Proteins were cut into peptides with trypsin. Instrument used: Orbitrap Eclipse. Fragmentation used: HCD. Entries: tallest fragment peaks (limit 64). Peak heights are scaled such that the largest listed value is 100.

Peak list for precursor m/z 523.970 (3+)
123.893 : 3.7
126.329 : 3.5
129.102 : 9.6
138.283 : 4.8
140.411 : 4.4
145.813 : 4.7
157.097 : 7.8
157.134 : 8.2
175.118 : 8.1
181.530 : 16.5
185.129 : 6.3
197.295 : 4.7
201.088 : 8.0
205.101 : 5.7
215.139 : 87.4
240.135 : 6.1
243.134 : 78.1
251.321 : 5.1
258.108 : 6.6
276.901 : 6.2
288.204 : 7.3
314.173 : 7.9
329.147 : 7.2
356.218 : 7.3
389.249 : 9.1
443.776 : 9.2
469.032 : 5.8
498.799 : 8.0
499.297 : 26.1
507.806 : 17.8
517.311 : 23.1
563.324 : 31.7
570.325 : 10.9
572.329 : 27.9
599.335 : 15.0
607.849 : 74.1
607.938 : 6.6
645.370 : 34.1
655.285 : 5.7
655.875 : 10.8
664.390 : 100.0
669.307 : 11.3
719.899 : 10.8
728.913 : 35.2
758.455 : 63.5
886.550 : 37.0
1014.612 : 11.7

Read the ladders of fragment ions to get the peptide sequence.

The precursor m/z of 523.970 at charge 3+ translates to a neutral mass of 1568.888 Da.

y series | from C-terminus | start H2O + H+ (19.018):
y1 175.118: +156.100 = R
y2 288.204: +113.086 = L/I
y3 389.249: +101.045 = T
y4 517.311: +128.062 = Q
y5 645.370: +128.059 = Q
y6 758.455: +113.085 = L/I
y7 886.550: +128.095 = K
y8 1014.612: +128.062 = Q
Gap from the last y ion to MH+: 555.28 = a gap (residues unknown)

From a start of one proton (1.007), the b ions read from the N-terminal end:
b2 243.134: +242.127 = a gap, perhaps E + L/I, or K + N
b3 356.218: +113.084 = L/I

Given the precursor mass, the b ion at 356.218 and the y ion at 1014.612 break bonds that are 200.07 apart: a gap, perhaps A + E

These singly charged ions give only part of the sequence: <gap 242.127>L<gap 200.07>QKLQQTLR. Leu and Ile weigh the same, so both are written L.

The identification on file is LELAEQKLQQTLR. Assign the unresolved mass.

LE weighs 242.127, for the gap of 242.127.
AE weighs 200.080, for the gap of 200.07.
Calculated mass 1568.889 Da; observed 1568.888 Da.

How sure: very strong
Labelled peaks:
175.118,y1
288.204,y2
389.249,y3
517.311,y4
645.370,y5
758.455,y6
886.550,y7
443.776,y7^2+
1014.612,y8
507.806,y8^2+
572.329,y9^2+
607.849,y10^2+
664.390,y11^2+
728.913,y12^2+
243.134,b2
356.218,b3
499.297,y4-H2O
498.799,y8-H2O^2+
563.324,y9-H2O^2+
599.335,y10-NH3^2+
655.875,y11-NH3^2+
719.899,y12-H2O^2+
215.139,a2
157.134,int LA-CO
185.129,int LA
201.088,int AE
258.108,int EQ
314.173,int ELA
329.147,int AEQ